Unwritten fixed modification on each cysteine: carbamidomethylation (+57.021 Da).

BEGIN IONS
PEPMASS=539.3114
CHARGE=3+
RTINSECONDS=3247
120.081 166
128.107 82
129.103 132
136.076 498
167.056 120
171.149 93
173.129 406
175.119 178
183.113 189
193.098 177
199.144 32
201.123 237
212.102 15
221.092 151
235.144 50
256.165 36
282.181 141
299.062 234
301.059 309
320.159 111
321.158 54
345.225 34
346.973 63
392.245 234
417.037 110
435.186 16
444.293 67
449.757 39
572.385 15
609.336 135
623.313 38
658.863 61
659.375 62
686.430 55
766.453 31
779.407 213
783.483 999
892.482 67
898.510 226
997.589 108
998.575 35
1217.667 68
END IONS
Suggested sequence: VTVVGYVDPNKVVAR
How sure: 99%
Formula: C73H122N20O21; Precursor mass error: +1.9 ppm; Intensity explained: 70%; Bond coverage: 10 of 14; Source protein: Heavy metal-associated isoprenylated plant protein 26 (HIPP26, Q9SZN7); Residues: 65-79; Species: Arabidopsis thaliana; Observed mass: 1614.912 Da
Annotation:
y1	175.119
y3	345.225
y4	444.293
y5	572.385
y6	686.430
y7	783.483
y7++	392.245
y8	898.510
y8++	449.757
y11	1217.667
y11++	609.336
y12++	658.863
b2	201.123
y7-NH3	766.453
b2-H2O	183.113
b3-H2O	282.181
a2	173.129
int. VV-CO	171.149
int. GY-CO	193.098
int. VV	199.144
int. PN	212.102
int. GY	221.092
int. VVG	256.165
int. VGY	320.159
int. GYVD	435.186
immonium Y	136.076

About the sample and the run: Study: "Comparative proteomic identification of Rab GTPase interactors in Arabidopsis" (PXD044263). The sample was taken from Arabidopsis thaliana. Experimental condition: strain: Col-0; material: roots; treatment: naphthyl acetic acid; dose: 5 µM; time: 3 days after treatment (17 days growth); medium: 0.3x Murashige and Skoog, 1% sucrose, liquid; extract: anti-GFP co-immunoprecipitation of crosslinked microsomes. The proteins had been digested by trypsin. Spectra from Q Exactive.